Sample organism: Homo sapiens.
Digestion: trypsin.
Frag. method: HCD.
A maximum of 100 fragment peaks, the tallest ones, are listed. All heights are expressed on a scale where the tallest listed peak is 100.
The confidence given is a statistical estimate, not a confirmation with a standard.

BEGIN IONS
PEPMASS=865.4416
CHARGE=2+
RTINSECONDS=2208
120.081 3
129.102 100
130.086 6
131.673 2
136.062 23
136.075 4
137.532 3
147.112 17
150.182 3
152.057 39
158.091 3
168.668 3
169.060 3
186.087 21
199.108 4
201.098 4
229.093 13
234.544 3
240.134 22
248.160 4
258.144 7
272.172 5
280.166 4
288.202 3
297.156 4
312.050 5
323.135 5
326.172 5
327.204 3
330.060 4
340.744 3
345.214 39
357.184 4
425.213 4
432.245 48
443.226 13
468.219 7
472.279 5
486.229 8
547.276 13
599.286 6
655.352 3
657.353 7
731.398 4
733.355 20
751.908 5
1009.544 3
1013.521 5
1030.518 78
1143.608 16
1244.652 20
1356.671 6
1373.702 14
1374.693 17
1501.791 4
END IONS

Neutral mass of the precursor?
The value is 1728.869 Da, the product of (m/z − 1.00728) and 2.

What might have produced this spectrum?
[+43.0058]-GQKETLPSIWDSPTK
Estimated confidence: very high
Also possible: none

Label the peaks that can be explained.
147.11  y1 +K
248.16  y2 +T
345.21  y3 +P
432.25  y4 +S
547.28  y5 +D
733.36  y6 +W
1030.52  y9 +PSI
1143.61  y10 +L
1244.65  y11 +T
1373.70  y12 +E
1501.79  y13 +K
229.09  b2 +[+43.0058]-GQ
357.18  b3 +K
486.23  b4 +E
129.10  y1-H2O
130.09  y1-NH3
327.20  y3-H2O
1356.67  y12-NH3
468.22  b4-H2O
201.10  a2
199.11  internal-PT
240.13  internal-KE-H2O
258.14  internal-KE
472.28  internal-KETL
599.29  internal-PSIWD
1374.69  y12 isotope

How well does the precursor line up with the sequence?
The computed m/z is 865.4414; the error is therefore +0.2 ppm.